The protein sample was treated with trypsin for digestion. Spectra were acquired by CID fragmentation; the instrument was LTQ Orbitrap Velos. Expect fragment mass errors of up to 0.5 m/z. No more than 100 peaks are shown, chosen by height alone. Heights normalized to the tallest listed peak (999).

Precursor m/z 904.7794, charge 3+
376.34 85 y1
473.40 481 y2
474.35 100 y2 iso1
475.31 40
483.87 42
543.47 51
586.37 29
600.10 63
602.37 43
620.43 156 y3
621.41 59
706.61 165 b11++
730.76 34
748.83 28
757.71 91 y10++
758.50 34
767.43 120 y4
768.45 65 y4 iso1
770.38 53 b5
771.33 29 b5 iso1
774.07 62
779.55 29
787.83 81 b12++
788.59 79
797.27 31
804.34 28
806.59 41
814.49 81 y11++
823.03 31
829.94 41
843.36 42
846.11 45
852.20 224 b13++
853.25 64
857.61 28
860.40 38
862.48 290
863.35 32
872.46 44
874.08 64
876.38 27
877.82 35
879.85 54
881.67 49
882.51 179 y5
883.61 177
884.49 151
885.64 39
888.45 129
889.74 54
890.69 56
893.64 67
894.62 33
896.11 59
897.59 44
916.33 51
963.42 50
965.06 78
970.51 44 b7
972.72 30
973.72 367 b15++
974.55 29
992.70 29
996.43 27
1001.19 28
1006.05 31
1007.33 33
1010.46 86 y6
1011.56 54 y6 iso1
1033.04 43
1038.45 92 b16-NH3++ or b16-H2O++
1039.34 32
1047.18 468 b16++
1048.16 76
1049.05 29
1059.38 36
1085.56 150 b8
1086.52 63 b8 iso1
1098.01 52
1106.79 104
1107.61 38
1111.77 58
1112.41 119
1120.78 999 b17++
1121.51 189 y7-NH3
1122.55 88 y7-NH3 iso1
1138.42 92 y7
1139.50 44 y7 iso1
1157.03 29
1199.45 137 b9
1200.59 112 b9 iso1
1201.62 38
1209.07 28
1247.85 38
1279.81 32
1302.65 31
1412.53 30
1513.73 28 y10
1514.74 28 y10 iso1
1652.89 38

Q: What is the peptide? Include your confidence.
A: (+229.16)-GSHQMSLDNPDYQQDFFPK(+229.16) (near certain, 99%)